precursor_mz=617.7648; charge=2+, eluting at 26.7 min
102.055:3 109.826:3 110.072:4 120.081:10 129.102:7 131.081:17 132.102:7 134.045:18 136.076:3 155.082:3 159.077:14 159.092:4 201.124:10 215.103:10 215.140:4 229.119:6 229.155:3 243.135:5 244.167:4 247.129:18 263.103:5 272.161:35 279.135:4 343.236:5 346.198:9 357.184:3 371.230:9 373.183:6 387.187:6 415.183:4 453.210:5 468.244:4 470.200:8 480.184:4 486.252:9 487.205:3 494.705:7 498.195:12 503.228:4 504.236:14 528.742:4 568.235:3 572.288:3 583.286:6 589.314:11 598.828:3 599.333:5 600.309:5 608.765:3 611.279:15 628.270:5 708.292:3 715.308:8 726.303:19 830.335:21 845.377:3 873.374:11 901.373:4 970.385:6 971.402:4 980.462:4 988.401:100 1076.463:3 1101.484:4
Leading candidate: SADSHLDFDLD (prob. 0.99)
Modifications: none; Monoisotopic mass: 1233.5150 Da; Share of listed intensity explained: 54%; Bond coverage: 7 of 10; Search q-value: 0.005; Neutral mass: 1233.515 Da; Peptide ends: one end was not made by the enzyme
Fragment annotation:
imm. H 110.072
imm. F 120.081
a2 131.081
y1 134.045
b2 159.077
y2-H2O 229.119
y2 247.129
int. DF 263.103
int. DSHL 453.210
a5 470.200
b5-H2O 480.184
b9^2 494.705
b5 498.195
a6 583.286
prec-H2O^2 608.765
b6 611.279
b7-H2O 708.292
b7 726.303
a8 845.377
b8 873.374
b9-H2O 970.385
b9 988.401
y9 1076.463
b10 1101.484

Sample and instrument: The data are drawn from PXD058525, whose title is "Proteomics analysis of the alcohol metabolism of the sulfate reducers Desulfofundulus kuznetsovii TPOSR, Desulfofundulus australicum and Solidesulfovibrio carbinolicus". Mid-exponential cells pelleted, sonicated, reduced (DTT), urea-denatured, acrylamide-alkylated, protein aggregation capture on magnetic beads, on-bead trypsin digestion, C8 cleanup; label-free nLC-MS/MS on Orbitrap Exploris 480. Sample conditions: organism: Desulfofundulus kuznetsovii; strain: TPOSR; material: cells; genotype: wild type; treatment: electron donor: lactate (control); dose: 20 mM; time: mid-exponential phase; setting: 55 °C. Enzyme: trypsin. Instrument: Orbitrap Exploris 480 (fragmentation by HCD).